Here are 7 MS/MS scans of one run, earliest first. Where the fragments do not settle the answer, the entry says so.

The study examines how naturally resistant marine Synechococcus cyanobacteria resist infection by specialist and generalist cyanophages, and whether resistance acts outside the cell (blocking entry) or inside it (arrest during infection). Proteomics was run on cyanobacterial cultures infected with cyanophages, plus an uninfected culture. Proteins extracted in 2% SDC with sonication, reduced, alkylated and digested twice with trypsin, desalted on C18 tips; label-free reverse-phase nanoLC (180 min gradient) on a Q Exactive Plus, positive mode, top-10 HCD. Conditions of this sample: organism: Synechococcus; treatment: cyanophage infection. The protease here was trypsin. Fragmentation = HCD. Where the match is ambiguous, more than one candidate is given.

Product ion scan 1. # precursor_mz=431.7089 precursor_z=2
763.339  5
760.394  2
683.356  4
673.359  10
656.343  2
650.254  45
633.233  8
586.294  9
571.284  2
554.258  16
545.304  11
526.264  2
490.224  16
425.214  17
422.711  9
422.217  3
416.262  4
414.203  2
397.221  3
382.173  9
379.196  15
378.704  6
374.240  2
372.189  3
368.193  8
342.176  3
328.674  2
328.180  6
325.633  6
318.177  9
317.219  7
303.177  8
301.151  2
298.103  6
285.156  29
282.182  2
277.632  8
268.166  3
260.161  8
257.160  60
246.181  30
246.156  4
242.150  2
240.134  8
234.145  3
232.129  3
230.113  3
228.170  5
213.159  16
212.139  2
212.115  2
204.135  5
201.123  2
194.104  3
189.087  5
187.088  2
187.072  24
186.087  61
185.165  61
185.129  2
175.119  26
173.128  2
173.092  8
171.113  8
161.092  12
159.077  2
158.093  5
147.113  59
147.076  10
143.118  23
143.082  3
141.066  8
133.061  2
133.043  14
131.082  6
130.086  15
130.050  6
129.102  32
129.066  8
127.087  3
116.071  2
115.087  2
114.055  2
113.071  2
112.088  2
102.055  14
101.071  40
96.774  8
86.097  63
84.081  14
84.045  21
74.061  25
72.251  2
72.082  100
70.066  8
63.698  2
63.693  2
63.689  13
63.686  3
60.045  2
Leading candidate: VLC[Carbamidomethyl]GDNGK
Probability correct: 85%
Other contenders: none in contention
Mods: carbamidomethylation on C3
Theoretical neutral mass: 861.4015 Da
Measured neutral mass: 861.403 Da
Residues whose order the peaks leave open: G4-D5
Fragment assignments: {"y1": 147.113, "y2": 204.135, "y3": 318.177, "y5": 490.224, "y6": 650.254, "y6^2": 325.633, "y7": 763.339, "y7^2": 382.173, "b2": 213.159, "y1-18": 129.102, "y1-17": 130.086, "y3-17": 301.151, "y6-17": 633.233, "a2": 185.165, "Imm-V": 72.082, "Imm-K-17": 84.081, "Imm-L/I": 86.097, "Imm-C(cam)": 133.043}

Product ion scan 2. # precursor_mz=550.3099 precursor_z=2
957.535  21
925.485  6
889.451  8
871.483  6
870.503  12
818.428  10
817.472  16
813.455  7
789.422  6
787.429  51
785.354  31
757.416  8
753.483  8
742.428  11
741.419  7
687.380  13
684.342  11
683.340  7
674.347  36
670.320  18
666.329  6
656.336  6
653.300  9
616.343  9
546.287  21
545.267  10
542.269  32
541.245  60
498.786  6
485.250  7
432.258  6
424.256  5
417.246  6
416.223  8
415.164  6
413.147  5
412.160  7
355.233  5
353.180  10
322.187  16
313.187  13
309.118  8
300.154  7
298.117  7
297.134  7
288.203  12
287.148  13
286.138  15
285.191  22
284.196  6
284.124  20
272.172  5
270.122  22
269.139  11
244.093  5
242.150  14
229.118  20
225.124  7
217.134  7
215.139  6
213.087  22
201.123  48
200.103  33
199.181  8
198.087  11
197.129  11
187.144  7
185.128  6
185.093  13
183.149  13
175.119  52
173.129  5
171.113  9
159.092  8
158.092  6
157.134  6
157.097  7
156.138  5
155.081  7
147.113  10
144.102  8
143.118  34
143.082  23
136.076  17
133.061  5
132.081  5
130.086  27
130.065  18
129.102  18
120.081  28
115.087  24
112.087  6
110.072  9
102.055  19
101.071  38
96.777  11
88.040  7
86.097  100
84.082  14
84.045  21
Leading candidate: AAGLLQEELR
Probability correct: 99%
Other contenders: none in contention
Mods: none
Theoretical neutral mass: 1098.6033 Da
Measured neutral mass: 1098.605 Da
Residues whose order the peaks leave open: none
Fragment assignments: {"y1": 175.119, "y2": 288.203, "y3": 417.246, "y4": 546.287, "y5": 674.347, "y6": 787.429, "y8": 957.535, "b2": 143.082, "b3": 200.103, "b4": 313.187, "y1-17": 158.092, "y5-18": 656.336, "a2": 115.087, "a4": 285.191, "internal AGL": 242.150, "internal GLL": 284.196, "internal LLQ": 355.233, "Imm-E-18": 84.045, "Imm-L/I": 86.097, "Imm-Q": 101.071, "Imm-E": 102.055, "Imm-R-17": 112.087}

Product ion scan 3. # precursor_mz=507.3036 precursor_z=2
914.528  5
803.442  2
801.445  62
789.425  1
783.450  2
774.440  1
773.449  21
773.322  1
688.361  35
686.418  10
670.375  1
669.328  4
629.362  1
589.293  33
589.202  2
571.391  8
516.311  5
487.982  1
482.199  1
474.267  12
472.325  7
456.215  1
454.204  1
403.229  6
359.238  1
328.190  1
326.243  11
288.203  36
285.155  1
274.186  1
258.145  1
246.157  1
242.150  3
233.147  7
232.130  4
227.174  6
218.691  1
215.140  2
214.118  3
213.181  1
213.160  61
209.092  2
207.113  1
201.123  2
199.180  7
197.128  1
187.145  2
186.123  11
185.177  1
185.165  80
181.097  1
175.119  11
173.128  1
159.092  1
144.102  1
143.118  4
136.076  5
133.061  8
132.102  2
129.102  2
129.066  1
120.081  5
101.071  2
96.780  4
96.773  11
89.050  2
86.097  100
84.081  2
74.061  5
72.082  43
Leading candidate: VLLVDADLR
Probability correct: 99%
Other contenders: none in contention
Mods: none
Theoretical neutral mass: 1012.5917 Da
Measured neutral mass: 1012.593 Da
Residues whose order the peaks leave open: none
Fragment assignments: {"y1": 175.119, "y2": 288.203, "y3": 403.229, "y4": 474.267, "y5": 589.293, "y6": 688.361, "y7": 801.445, "y8": 914.528, "b2": 213.160, "b3": 326.243, "a2": 185.165, "internal LL-28": 199.180, "internal LL": 227.174, "Imm-V": 72.082, "Imm-L/I": 86.097}

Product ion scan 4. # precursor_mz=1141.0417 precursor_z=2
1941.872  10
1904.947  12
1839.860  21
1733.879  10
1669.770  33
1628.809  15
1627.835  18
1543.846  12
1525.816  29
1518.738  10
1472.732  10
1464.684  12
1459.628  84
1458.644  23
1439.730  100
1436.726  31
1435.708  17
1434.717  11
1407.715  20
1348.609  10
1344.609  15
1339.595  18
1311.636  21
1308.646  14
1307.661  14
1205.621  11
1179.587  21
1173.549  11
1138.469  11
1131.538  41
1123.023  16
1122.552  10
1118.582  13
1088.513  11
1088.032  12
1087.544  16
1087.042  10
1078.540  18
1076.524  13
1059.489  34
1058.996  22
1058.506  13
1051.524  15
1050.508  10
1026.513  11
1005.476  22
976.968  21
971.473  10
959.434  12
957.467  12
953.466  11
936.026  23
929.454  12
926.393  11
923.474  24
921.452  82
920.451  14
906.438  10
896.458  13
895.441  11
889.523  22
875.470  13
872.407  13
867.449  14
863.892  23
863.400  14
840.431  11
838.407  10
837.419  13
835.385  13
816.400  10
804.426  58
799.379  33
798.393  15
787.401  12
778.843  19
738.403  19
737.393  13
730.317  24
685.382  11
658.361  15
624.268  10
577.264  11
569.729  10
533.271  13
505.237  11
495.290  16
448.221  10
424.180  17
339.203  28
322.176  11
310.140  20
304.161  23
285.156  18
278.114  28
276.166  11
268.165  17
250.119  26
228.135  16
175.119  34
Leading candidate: none found
Measured neutral mass: 2280.069 Da

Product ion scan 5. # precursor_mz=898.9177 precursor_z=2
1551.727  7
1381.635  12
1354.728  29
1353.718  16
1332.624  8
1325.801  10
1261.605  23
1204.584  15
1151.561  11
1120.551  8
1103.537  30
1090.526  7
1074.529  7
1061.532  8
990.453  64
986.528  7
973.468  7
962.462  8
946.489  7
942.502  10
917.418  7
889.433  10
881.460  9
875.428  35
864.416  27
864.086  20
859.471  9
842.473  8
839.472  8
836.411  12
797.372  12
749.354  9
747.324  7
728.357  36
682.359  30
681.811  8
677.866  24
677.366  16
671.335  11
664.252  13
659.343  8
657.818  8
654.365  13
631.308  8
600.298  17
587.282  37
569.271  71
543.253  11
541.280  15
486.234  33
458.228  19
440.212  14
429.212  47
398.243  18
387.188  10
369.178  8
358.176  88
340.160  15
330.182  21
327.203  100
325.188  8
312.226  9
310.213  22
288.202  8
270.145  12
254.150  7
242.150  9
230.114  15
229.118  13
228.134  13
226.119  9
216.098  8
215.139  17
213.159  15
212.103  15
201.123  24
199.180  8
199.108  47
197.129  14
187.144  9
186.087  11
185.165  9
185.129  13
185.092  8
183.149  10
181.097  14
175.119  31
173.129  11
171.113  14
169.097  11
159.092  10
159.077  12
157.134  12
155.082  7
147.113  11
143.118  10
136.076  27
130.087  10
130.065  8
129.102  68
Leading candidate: no reliable match
Measured neutral mass: 1795.821 Da

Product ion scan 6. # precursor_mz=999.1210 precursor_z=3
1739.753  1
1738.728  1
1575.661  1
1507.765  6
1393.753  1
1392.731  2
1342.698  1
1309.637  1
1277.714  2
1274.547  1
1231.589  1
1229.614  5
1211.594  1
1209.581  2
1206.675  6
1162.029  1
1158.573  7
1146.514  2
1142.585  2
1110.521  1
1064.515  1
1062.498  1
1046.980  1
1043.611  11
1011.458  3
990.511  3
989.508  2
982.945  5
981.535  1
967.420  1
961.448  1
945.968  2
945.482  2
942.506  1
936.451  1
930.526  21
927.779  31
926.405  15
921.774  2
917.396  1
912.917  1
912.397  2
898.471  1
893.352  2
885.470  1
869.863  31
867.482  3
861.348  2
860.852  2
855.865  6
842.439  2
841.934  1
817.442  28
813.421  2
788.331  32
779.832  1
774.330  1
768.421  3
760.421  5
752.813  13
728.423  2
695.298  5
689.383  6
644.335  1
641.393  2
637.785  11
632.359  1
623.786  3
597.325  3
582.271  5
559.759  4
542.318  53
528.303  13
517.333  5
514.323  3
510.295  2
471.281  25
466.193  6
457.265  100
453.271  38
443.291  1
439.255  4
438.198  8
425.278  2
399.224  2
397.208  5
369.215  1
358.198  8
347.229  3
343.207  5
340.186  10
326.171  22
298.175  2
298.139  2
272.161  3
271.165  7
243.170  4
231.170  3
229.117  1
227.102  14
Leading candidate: unidentified
Measured neutral mass: 2994.341 Da

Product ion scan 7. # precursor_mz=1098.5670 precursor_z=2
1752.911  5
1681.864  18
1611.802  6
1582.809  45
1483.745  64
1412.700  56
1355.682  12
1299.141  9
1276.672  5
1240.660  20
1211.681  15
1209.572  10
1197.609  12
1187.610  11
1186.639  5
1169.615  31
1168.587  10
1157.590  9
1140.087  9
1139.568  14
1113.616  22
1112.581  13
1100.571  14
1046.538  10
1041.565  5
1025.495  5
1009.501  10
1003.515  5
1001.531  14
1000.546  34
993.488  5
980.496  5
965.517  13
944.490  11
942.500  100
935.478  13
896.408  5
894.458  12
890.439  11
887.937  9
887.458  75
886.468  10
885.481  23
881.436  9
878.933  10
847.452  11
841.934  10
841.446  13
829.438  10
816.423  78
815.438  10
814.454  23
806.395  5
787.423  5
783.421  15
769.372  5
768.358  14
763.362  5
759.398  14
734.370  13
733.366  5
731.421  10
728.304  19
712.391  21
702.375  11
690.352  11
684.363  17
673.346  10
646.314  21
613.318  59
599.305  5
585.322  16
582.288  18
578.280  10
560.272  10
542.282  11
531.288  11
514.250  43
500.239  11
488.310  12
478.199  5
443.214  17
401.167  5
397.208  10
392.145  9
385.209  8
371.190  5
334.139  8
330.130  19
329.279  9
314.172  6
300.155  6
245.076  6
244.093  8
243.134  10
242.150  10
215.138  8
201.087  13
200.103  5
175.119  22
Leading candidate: unidentified
Measured neutral mass: 2195.119 Da